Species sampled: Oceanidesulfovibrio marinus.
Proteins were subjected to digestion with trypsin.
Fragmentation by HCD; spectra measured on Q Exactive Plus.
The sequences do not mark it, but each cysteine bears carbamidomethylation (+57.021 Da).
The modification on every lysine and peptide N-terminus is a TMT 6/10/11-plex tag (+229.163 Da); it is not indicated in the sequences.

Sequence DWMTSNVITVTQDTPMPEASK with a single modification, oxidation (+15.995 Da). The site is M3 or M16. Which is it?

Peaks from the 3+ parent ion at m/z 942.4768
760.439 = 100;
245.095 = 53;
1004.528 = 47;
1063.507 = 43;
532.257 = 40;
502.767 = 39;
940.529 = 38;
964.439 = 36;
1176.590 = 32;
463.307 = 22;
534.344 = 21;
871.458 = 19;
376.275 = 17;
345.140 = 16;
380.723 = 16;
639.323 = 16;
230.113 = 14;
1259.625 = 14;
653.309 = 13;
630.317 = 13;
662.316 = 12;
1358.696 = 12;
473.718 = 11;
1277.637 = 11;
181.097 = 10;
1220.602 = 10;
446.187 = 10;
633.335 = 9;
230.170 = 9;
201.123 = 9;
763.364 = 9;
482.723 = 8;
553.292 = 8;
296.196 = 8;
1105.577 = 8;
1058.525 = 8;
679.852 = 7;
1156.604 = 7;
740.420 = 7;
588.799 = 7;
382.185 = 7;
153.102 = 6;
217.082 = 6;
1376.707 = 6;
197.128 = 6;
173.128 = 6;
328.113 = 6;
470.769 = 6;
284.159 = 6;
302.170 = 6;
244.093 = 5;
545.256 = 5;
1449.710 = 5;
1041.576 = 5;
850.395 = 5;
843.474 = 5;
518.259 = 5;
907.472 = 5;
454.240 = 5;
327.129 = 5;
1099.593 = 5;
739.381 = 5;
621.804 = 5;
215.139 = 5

Position of the modification: M16. Written out: DWMTSNVITVTQDTPM[Oxidation]PEASK. Judged by y7++ at 502.767, y7+ at 1004.528 and b7+ at 1063.507, the fit is to M16 and not to M3.

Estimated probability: 99%
Fragment annotation: 173.128 internal TV-CO; 197.128 internal IT-H2O; 201.123 internal TV; 215.139 internal IT; 217.082 internal DT; 230.113 internal TQ; 230.170 whole tag; 244.093 internal QD; 245.095 internal PM[Oxidation]; 284.159 internal TVT-H2O; 302.170 internal TVT; 327.129 internal TQD-H2O; 345.140 internal TQD; 376.275 y1+; 380.723 y5++; 446.187 internal TQDT; 454.240 y6++; 463.307 y2+; 470.769 y7-CH4SO++; 502.767 y7++; 534.344 y3+; 553.292 y8++; 662.316 b3+; 760.439 y5+; 763.364 b4+; 843.474 y6-CH4SO+; 850.395 b5+; 907.472 y6+; 940.529 y7-CH4SO+; 964.439 b6+; 1004.528 y7+; 1041.576 y8-CH4SO+; 1063.507 b7+; 1105.577 y8+; 1156.604 y9-CH4SO+; 1176.590 b8+; 1220.602 y9+; 1259.625 b9-H2O+; 1277.637 b9+; 1358.696 b10-H2O+; 1376.707 b10+; 1449.710 y11+